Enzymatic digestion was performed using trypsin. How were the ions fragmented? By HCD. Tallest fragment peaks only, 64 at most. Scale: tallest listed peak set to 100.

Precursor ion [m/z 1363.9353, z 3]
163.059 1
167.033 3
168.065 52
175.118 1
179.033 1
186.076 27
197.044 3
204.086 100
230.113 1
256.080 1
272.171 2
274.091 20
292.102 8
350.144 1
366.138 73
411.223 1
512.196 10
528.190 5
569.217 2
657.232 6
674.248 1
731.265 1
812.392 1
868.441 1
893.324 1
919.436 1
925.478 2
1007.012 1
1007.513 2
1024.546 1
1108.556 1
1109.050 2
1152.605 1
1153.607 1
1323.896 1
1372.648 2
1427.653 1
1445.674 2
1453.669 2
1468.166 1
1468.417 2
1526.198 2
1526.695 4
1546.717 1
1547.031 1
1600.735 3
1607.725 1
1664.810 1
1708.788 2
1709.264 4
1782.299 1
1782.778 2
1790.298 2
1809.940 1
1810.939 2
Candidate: LNDTTLQVLNTWYTK, glycosylated (about 2280 Da of glycan, composition uncertain)
Probability correct: 90%
Also possible: none
Precursor neutral mass: 4088.784 Da
Ion assignments:
163.059 1 n/a
167.033 3 n/a
168.065 52 ox HexNAc-2H2O
175.118 1 n/a
179.033 1 n/a
186.076 27 ox HexNAc-H2O
197.044 3 n/a
204.086 100 ox HexNAc
230.113 1 n/a
256.080 1 n/a
272.171 2 n/a
274.091 20 n/a
292.102 8 n/a
350.144 1 n/a
366.138 73 ox HexHexNAc
411.223 1 y3
512.196 10 ox HexHexNAcFuc
528.190 5 ox Hex2HexNAc
569.217 2 n/a
657.232 6 n/a
674.248 1 n/a
731.265 1 n/a
812.392 1 y6
868.441 1 b8-NH3
893.324 1 n/a
919.436 1 n/a
925.478 2 y7
1007.012 1 Y1^2
1007.513 2 y8-NH3
1024.546 1 y8
1108.556 1 Y2^2
1109.050 2 Y2^2 M+1
1152.605 1 y9
1153.607 1 y9 M+1
1323.896 1 n/a
1372.648 2 n/a
1427.653 1 n/a
1445.674 2 n/a
1453.669 2 n/a
1468.166 1 n/a
1468.417 2 n/a
1526.198 2 n/a
1526.695 4 n/a
1546.717 1 n/a
1547.031 1 n/a
1600.735 3 n/a
1607.725 1 n/a
1664.810 1 n/a
1708.788 2 n/a
1709.264 4 n/a
1782.299 1 n/a
1782.778 2 n/a
1790.298 2 n/a
1809.940 1 Y0
1810.939 2 Y0 M+1